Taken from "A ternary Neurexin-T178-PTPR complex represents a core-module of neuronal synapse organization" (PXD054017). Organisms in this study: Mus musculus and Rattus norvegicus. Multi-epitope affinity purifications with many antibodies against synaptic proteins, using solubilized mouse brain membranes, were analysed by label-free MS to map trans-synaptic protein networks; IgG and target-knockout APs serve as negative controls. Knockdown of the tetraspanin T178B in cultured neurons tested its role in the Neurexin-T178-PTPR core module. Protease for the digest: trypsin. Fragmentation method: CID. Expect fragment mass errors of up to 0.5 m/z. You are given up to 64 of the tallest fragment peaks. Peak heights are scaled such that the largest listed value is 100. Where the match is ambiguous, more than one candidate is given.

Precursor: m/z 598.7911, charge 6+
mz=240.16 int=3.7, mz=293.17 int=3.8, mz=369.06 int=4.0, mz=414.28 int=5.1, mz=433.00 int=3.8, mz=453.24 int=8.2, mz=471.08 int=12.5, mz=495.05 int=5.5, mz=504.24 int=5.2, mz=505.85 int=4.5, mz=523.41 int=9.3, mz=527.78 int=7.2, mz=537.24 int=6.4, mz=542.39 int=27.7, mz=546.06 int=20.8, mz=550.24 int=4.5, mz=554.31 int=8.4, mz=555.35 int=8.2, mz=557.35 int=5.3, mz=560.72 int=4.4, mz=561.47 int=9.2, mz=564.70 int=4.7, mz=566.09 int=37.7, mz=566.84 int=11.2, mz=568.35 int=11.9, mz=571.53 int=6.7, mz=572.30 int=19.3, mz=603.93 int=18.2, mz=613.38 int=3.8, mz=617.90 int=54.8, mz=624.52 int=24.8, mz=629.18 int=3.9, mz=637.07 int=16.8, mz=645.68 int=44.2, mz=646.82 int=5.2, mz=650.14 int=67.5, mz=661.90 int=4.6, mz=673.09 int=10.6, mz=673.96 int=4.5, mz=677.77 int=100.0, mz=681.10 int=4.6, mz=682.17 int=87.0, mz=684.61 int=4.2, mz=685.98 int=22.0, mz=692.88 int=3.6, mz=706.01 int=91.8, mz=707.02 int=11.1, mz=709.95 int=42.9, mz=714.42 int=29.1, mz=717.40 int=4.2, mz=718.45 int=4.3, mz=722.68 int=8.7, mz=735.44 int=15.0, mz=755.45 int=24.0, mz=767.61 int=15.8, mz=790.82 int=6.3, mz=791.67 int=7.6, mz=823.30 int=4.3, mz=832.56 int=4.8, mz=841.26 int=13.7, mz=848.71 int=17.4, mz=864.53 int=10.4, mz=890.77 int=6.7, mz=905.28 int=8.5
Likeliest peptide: IGQDSAYEQEGKVQFVIDAVYAMGHALHAM(ox)HR 60%; else IGQDSAYEQEGKVQFVIDAVYAM(ox)GHALHAMHR 30%
Peak annotations, assuming the first: 414.28 [b4], 523.41 [y9 2+], 554.31 [b6-H2O], 572.30 [b6], 603.93 [y16 3+], 624.52 [y11 2+], 685.98 [y18 3+], 706.01 [y12 2+], 717.40 [b7-H2O], 735.44 [b7], 755.45 [y13 2+ or y20-H2O 3+], 767.61 [b14 2+], 841.26 [b15 2+], 864.53 [b8], 905.28 [y16 2+]